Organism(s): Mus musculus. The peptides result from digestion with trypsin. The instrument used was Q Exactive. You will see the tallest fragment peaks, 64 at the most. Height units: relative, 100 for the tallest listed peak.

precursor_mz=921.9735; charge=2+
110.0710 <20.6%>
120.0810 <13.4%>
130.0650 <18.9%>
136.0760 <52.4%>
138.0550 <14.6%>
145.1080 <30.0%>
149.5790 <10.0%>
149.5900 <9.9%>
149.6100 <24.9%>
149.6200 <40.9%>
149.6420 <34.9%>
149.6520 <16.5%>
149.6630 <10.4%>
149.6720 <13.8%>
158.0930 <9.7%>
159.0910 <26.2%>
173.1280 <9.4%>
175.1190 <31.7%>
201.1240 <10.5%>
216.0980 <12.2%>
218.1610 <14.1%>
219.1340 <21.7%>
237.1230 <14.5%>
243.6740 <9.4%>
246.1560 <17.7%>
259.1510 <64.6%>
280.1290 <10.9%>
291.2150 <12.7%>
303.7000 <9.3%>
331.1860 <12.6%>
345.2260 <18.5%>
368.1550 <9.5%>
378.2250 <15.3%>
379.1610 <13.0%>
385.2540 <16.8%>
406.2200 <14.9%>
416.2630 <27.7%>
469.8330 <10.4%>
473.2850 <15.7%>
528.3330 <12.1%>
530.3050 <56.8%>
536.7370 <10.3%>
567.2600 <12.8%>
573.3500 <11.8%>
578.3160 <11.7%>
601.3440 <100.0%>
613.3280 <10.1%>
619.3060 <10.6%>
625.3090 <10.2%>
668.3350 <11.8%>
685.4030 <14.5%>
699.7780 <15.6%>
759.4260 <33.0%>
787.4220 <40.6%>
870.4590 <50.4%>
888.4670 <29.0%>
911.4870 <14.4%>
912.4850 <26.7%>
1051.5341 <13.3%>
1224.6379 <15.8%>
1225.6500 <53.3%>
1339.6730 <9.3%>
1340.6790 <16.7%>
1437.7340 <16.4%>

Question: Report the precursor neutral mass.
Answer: Mass (neutral) 1841.932 Da, computed as (m/z − 1.00728) × 2.

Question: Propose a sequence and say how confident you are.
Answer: [iTRAQ4plex]-TVAGGAWTYNTTSAVTV
Confidence: near certain

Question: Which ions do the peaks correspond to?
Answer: Y immonium = 136.0760, tag ion = 145.1080, W immonium = 159.0910, y2-H2O = 201.1240, a1 = 218.1610, y2 = 219.1340, b1 = 246.1560, b2 = 345.2260, internal TYN = 379.1610, b3 = 416.2630, b4 = 473.2850, b5 = 530.3050, a6 = 573.3500, b6 = 601.3440, a7 = 759.4260, b7 = 787.4220, b8-H2O = 870.4590, b8 = 888.4670, b9 = 1051.5341

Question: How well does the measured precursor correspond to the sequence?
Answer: Against the calculated m/z of 921.9713, the error is +2.3 ppm.

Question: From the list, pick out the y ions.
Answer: y2.

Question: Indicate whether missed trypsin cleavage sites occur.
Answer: There are none.

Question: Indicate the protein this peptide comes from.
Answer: Large ribosomal subunit protein eL43 (Rpl37a, P61514), residues 63 to 79.